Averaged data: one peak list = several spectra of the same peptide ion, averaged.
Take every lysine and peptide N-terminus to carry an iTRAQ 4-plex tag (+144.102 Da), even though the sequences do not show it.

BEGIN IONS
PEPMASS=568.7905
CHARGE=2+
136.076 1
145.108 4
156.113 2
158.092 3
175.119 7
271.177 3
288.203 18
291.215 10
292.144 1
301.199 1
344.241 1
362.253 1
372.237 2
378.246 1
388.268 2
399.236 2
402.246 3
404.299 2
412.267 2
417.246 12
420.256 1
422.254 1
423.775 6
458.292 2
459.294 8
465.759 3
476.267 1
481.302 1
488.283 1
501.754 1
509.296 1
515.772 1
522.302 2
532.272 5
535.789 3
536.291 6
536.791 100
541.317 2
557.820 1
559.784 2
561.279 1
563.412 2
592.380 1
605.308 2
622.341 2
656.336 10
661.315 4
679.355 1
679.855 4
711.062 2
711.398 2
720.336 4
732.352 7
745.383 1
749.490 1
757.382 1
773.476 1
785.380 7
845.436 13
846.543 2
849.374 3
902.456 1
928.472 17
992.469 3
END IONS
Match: M[Oxidation]LAEDELR
Assignment confidence: almost certain, 99%
Modifications: oxidation on M1
Chemical formula: C44[13C]3H81N12[15N]O17S
Matched intensity: 65%
Order not fixed by the main ion series: none
Identified fragments: 145.108 = cleaved tag; 158.092 = y1-NH3; 175.119 = y1; 271.177 = y2-NH3; 288.203 = y2; 292.144 = b1; 399.236 = y3-H2O; 412.267 = b3-CH4SO; 417.246 = y3; 476.267 = b3; 532.272 = y4; 536.791 = prec-CH4SO^2; 541.317 = b4-CH4SO; 559.784 = prec-H2O^2; 605.308 = b4; 656.336 = b5-CH4SO; 661.315 = y5; 720.336 = b5; 732.352 = y6; 785.380 = b6-CH4SO; 845.436 = y7; 849.374 = b6

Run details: organism=Plasmodium falciparum. MS/MS fragmentation: HCD.